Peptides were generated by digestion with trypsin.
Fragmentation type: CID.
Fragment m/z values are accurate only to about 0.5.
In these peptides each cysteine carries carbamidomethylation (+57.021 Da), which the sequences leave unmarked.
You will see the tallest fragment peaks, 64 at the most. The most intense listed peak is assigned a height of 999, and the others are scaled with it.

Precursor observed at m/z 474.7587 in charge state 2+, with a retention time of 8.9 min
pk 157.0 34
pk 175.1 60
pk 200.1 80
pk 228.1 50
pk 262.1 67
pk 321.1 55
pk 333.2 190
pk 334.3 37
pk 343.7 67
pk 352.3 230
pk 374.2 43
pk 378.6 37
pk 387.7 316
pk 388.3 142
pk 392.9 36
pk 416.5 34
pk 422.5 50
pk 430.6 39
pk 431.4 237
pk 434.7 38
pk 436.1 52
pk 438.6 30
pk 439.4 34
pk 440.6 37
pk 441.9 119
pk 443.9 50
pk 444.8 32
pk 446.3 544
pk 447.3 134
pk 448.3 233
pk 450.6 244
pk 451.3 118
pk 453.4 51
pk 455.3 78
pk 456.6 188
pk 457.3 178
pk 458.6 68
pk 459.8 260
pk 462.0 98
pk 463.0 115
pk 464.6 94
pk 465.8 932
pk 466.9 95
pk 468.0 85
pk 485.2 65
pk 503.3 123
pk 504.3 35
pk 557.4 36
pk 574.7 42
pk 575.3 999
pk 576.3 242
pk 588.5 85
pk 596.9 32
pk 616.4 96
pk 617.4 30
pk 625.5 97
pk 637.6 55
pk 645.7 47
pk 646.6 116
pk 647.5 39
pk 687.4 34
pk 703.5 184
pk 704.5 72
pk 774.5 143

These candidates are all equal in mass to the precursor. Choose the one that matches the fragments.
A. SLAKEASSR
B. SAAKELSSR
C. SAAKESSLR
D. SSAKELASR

Best fit: D

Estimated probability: 99%
Identified fragments: y(2) = 262.1, y(3) = 333.2, y(4) = 446.3, y(5) = 575.3, y(6) = 703.5, y(6)(2+) = 352.3, y(8)(2+) = 431.4, b(4) = 374.2, b(5) = 503.3, b(6) = 616.4, b(7) = 687.4, y(5)-H2O = 557.4, b(3)-H2O = 228.1, b(5)-H2O = 485.2, y(7)(2+) or b(8)(2+) = 387.7, y(7) or b(8) = 774.5, p-H2O(2+) = 465.8, y(4) 13C = 447.3, b(5) 13C = 504.3, y(5) 13C = 576.3, b(6) 13C = 617.4, y(6) 13C = 704.5